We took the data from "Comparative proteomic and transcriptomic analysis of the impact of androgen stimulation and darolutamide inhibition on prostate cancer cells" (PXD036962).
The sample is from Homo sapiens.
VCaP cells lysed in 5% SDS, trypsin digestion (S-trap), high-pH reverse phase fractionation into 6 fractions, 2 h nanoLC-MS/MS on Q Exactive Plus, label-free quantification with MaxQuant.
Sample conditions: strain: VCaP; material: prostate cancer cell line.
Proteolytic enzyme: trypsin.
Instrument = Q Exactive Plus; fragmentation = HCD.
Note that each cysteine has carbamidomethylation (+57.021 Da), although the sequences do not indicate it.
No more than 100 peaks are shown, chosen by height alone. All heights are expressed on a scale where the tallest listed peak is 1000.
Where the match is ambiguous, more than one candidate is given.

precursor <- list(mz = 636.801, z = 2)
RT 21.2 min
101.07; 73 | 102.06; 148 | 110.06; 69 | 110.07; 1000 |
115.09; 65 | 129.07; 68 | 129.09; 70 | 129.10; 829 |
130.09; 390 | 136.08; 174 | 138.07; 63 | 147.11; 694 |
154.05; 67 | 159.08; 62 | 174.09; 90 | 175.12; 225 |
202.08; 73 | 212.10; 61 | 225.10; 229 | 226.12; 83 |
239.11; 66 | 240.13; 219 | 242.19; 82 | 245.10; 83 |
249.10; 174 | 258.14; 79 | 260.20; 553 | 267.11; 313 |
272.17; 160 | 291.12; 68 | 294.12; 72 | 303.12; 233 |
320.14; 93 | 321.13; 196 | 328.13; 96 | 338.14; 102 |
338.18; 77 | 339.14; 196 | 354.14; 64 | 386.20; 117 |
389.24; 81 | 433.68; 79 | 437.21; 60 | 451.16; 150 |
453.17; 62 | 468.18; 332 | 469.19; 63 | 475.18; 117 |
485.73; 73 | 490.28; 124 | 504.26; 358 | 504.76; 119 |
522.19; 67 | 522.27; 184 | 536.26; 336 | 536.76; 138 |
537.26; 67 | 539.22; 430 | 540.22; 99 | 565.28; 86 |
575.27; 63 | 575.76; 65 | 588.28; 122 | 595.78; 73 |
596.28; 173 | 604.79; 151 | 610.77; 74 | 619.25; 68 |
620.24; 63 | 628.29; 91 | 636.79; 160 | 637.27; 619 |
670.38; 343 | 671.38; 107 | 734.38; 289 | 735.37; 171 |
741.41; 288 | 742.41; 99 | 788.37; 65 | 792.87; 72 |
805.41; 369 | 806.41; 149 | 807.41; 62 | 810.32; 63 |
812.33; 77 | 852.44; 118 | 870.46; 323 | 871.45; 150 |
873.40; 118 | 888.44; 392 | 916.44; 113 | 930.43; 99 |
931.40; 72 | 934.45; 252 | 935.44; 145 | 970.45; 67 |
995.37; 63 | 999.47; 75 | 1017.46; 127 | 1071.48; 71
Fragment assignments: {"147.11": "y1 +K", "260.20": "y2 +I", "389.24": "y3 +E", "490.28": "y4 +T", "734.38": "y6 +PM(ox)", "805.41": "y7 +A", "934.45": "y8 +E", "536.26": "y9²⁺ +H", "202.08": "b2 +NS", "339.14": "b3 +H", "468.18": "b4 +E", "539.22": "b5 +A", "129.10": "y1-H2O", "130.09": "y1-NH3", "242.19": "y2-H2O", "670.38": "y6-CH4SO", "741.41": "y7-CH4SO", "870.46": "y8-CH4SO", "916.44": "y8-H2O", "504.26": "y9-CH4SO²⁺", "321.13": "b3-H2O", "451.16": "b4-NH3", "522.19": "b5-NH3", "619.25": "b6-NH3", "433.68": "b8-H2O²⁺", "174.09": "a2", "604.79": "p-CH4SO²⁺", "628.29": "p-NH3²⁺", "320.14": "internal-HEA-H2O", "338.14": "internal-HEA", "354.14": "internal-SHE", "475.18": "internal-PM(ox)TE", "102.06": "immonium E", "110.07": "immonium H", "469.19": "b4 13C", "504.76": "y9-CH4SO²⁺ 13C", "536.76": "y9²⁺ 13C", "537.26": "y9²⁺ 13C2", "540.22": "b5 13C", "671.38": "y6-CH4SO 13C", "742.41": "y7-CH4SO 13C", "806.41": "y7 13C", "807.41": "y7 13C2"}
Shortlist:
* NSHEAPM(ox)TEIK [99%]
Molecular formula: C52H85N15O20S; Intensity explained: 59%; Bonds covered: 8 of 10; Observed mass: 1271.587 Da; Order not shown by the fragments: N1-S2, P6-M7